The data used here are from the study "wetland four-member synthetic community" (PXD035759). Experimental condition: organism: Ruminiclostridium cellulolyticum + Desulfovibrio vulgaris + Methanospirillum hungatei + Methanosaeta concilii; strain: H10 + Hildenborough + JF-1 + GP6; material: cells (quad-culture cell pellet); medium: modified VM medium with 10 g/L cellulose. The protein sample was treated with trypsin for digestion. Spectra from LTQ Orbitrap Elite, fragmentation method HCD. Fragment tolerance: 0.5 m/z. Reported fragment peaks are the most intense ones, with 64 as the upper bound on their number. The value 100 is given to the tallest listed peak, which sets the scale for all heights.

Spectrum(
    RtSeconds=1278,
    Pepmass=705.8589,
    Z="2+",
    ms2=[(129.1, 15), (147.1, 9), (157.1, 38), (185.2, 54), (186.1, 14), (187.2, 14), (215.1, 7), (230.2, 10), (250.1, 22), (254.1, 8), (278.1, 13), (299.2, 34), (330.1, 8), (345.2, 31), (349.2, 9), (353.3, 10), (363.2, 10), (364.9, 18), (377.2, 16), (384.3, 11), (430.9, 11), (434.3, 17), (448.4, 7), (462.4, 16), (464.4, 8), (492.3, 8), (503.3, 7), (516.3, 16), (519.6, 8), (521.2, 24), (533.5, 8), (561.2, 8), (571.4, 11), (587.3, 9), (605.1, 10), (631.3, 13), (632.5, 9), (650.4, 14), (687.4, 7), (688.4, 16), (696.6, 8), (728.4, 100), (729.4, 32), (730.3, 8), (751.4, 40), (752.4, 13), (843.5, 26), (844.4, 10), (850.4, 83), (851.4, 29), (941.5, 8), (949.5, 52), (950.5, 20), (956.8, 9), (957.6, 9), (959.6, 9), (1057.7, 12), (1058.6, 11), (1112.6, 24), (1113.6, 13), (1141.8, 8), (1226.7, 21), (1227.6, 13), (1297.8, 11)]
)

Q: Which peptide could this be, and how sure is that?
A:
1. IANYVVTEGTTDK, probability 0.99

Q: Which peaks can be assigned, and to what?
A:
129.1: y_1-H2O
147.1: y_1
157.1: a_2
185.2: b_2
299.2: b_3
345.2: y_3-H2O
363.2: y_3
434.3: a_4
462.4: b_4
503.3: y_5-H2O
521.2: y_5
561.2: b_5
650.4: y_6
751.4: y_7
752.4: y_7 isotope
850.4: y_8
851.4: y_8 isotope
949.5: y_9
950.5: y_9 isotope
1112.6: y_10
1113.6: y_10 isotope
1226.7: y_11
1227.6: y_11 isotope
1297.8: y_12